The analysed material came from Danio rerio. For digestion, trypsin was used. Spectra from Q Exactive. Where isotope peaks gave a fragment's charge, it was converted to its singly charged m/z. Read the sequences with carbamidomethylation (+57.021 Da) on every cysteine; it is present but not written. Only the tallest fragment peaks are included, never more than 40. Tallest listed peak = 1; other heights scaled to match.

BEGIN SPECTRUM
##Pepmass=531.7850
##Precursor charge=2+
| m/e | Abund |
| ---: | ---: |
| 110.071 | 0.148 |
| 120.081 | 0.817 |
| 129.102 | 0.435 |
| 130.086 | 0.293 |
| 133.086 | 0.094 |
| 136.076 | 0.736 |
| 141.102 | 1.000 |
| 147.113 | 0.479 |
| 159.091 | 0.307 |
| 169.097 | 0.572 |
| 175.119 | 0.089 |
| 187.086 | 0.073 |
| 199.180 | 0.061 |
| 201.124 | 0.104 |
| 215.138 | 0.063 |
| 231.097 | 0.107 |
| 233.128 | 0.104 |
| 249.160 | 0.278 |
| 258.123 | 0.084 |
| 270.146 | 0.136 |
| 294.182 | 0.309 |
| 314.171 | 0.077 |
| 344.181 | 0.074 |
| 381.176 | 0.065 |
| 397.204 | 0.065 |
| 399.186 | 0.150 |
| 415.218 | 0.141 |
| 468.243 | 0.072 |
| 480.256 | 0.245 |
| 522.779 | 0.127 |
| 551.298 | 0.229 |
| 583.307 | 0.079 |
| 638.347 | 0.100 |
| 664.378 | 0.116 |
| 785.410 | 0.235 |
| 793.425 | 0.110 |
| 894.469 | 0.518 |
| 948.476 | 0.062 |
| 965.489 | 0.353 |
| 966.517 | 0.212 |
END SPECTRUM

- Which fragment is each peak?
  y1+ +K	147.113
y2+ +F	294.182
y3+ +W	480.256
y4+ +A	551.298
y5+ +I	664.378
y6+ +E	793.425
y7+ +T	894.469
b2+ +PA	169.097
b3+ +T	270.146
b4+ +E	399.186
b6+ +IA	583.307
y1-H2O+	129.102
y1-NH3+	130.086
y8-NH3+	948.476
b4-H2O+	381.176
a2+	141.102
parent-H2O++	522.779
int(TE)	231.097
int(AW)	258.123
int(EIA)	314.171
int(TEI)	344.181
int(ATEI)	415.218
imm F	120.081
imm W	159.091

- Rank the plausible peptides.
  #1 PATEIAWFK: 0.99